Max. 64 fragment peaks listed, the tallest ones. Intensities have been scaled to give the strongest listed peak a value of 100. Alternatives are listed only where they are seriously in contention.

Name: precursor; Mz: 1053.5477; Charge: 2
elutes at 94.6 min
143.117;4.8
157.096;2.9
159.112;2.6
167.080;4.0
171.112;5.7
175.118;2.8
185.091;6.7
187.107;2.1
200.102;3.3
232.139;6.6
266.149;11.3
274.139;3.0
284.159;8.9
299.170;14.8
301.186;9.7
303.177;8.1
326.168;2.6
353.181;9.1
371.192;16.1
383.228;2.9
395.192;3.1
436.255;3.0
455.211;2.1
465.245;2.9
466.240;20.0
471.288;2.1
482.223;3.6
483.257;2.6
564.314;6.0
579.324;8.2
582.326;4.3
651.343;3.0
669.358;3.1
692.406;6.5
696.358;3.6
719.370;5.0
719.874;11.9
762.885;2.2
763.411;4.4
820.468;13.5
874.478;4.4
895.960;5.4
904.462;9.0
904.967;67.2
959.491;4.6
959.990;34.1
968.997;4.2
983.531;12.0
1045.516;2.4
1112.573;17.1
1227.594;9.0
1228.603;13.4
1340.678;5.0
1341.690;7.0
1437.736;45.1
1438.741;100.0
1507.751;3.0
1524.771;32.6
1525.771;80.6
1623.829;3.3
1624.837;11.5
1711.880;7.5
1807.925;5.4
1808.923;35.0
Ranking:
* VAQPSVSPLDEYGALIYAGR [99%]
Molecular formula: C95H148N24O30; Precursor error: +0.7 ppm; Intensity explained: 51%; Bonds covered: 16 of 19; Source protein: Inactive ATP-dependent zinc metalloprotease FTSHI 4 (KIW84_051984, A0A9D4WMH4); Position in protein: 745-764; Taxon: Pisum sativum; Measured neutral mass: 2105.081 Da
Peak labels: 143.117 is a2, 157.096 is int PS-CO, 159.112 is int SV-CO, 167.080 is int PS-H2O, 171.112 is b2, 175.118 is y1, 185.091 is int PS, 187.107 is int SV, 200.102 is int AQ, 232.139 is y2, 266.149 is int PSV-H2O, 274.139 is int SVS, 284.159 is int PSV, 299.170 is b3, 303.177 is y3, 326.168 is int PLD, 371.192 is int PSVS, 455.211 is int PLDE, 465.245 is b5-H2O, 466.240 is y4, 483.257 is b5, 564.314 is b6-H2O, 579.324 is y5, 582.326 is b6, 651.343 is b7-H2O, 669.358 is b7, 692.406 is y6, 719.370 is y13++, 762.885 is y14++, 820.468 is y8, 904.462 is y17++, 959.491 is y18-H2O++, 959.990 is y18-NH3++, 983.531 is y9, 1112.573 is y10, 1227.594 is y11, 1228.603 is y11 13C, 1340.678 is y12, 1341.690 is y12 13C, 1437.736 is y13, 1507.751 is y14-NH3, 1524.771 is y14, 1623.829 is y15, 1807.925 is y17

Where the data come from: Source species: Lathyrus oleraceus. Recorded for this sample: material: chloroplast membrane fraction; extract: sucrose gradient membrane fraction, in-gel tryptic digest. Proteins were subjected to digestion with trypsin. Spectra were acquired on Orbitrap Eclipse.